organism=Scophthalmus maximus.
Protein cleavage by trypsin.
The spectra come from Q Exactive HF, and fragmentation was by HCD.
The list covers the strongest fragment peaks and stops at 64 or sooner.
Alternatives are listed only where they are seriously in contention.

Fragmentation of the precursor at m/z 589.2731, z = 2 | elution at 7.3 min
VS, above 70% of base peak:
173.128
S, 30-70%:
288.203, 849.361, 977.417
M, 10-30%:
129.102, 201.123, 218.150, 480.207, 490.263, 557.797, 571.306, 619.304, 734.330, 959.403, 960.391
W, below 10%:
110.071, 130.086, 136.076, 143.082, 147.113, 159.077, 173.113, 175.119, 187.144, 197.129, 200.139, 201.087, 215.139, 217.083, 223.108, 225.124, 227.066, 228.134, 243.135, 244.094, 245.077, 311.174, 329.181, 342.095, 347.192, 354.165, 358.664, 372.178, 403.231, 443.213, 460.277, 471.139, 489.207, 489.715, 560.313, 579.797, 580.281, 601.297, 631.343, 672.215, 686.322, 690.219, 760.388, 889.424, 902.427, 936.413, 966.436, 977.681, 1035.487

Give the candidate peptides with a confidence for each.
1) TVQDDESDLR - 0.99

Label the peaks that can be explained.
173.128: a2, 977.417: y8, 849.361: y7, 288.203: y2, 201.123: b2, 480.207: y8-H2O++, 960.391: y8-NH3, 734.330: y6, 490.263: y4, 619.304: y5, 959.403: y8-H2O, 175.119: y1, 329.181: b3, 489.207: y8++, 244.094: internal-QD, 403.231: y3, 228.134: internal-VQ, 227.066: internal-DE-H2O, 601.297: y5-H2O, 245.077: internal-DE, 311.174: b3-H2O, 200.139: internal-VQ-CO, 358.664: y6-H2O++, 217.083: internal-ES